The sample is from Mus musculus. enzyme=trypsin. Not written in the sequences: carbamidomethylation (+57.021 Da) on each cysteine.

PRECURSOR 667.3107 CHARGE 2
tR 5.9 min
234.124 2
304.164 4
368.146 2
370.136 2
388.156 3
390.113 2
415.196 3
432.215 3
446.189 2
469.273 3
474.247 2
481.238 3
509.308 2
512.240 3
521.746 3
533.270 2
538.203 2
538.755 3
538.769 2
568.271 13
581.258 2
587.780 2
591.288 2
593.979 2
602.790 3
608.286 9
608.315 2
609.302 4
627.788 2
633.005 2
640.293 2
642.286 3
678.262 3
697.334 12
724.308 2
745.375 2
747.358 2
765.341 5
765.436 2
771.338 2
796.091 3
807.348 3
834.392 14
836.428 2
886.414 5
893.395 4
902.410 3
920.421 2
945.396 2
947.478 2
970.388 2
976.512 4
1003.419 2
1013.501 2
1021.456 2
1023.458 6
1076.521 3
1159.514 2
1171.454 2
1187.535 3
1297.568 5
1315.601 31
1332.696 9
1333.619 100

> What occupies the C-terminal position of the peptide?
Arginine, symbol R.

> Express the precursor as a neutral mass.
From (m/z − 1.00728) × 2 we get 1332.607 Da.

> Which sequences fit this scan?
EQELHQHQER (99%)

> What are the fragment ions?
y2 at 304.16; y3-NH3 at 415.20; y3 at 432.22; y7 2+ at 474.25; y8 2+ at 538.77; y9 2+ at 602.79; y5 at 697.33; b6 at 765.34; y6 at 834.39; b7 at 902.41; y7 at 947.48; y8 at 1076.52; b9 at 1159.51; y9-NH3 at 1187.54; p at 1333.62

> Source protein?
Leucine-rich repeat-containing protein 46 (Lrrc46, Q9DAP0), residues 210 to 219.

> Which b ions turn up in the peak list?
b6, b7 and b9.

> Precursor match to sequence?
The theoretical value, m/z 667.3158, yields a relative error of -7.7 ppm.

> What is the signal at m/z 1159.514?
The signal at m/z 1159.514 is annotated b9: the first 9 residues (EQELHQHQE), charge 1+.